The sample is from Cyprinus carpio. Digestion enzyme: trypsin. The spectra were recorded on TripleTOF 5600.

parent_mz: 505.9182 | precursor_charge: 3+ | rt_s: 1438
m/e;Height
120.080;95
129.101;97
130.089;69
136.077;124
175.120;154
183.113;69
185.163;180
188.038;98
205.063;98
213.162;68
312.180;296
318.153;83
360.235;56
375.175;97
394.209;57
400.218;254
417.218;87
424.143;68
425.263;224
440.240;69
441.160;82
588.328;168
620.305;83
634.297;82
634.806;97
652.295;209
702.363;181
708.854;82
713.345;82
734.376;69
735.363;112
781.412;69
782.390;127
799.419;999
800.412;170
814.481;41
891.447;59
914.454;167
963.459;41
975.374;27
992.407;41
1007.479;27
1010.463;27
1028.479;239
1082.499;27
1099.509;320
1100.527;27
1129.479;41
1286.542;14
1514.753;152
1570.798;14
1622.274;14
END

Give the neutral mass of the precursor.
1514.733 Da; that is (m/z − 1.00728) times 3.

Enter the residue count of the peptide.
Residues: 13.

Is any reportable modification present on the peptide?
Yes, oxidation on M4.

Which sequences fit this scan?
VLGM[Oxidation]ANDPNYLHR
Match probability: 99%

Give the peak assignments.
799.419 = y6; 1099.509 = y9; 312.180 = y2; 400.218 = y6(2+); 1028.479 = y8; 425.263 = y3; 652.295 = y11(2+); 702.363 = y5; 185.163 = a2; 588.328 = y4; 914.454 = y7; 175.120 = y1; 782.390 = y6-NH3; 136.077 = imm(Y); 205.063 = int GM[Oxidation]; 417.218 = b4; 213.162 = b2; 1010.463 = y8-H2O; 1082.499 = y9-NH3; 1286.542 = y11-NH3

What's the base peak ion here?
For m/z 799.419, the assignment is y6: the last 6 residues (PNYLHR), charge 1+.

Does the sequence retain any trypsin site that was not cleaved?
No, none.

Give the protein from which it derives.
Protein phosphatase 2, regulatory subunit A, beta a (A0A8C2E5J5), residues 498 to 510 (other genes whose proteins hold it: 9).

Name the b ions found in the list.
b2 and b4.